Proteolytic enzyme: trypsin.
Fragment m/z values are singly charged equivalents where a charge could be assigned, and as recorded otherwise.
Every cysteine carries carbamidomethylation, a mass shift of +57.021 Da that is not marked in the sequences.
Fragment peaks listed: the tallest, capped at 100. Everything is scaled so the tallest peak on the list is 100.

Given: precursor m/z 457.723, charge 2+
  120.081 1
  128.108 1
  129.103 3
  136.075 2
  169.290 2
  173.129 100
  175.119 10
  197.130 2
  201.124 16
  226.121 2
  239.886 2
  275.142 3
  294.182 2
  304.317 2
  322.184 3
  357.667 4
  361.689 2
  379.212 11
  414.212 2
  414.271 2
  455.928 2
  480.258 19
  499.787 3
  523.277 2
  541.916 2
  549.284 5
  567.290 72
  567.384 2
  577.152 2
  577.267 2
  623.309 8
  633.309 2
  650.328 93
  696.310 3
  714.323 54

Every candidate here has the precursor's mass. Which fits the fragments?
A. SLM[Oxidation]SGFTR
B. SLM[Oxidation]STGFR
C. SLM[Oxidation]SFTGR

Answer: B
How many b and y ions match? 7 for A, 9 for B and 7 for C.

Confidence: 0.99
Peak labels:
ion	m/z
Imm-F	120.081
a2	173.129
y1	175.119
b2	201.124
y5-H2O(2+)	275.142
y2	322.184
y6(2+)	357.667
y3	379.212
y7(2+)	414.212
y4	480.258
y5-H2O	549.284
y5	567.290
y6-CH4SO	650.328
y6-H2O	696.310
y6	714.323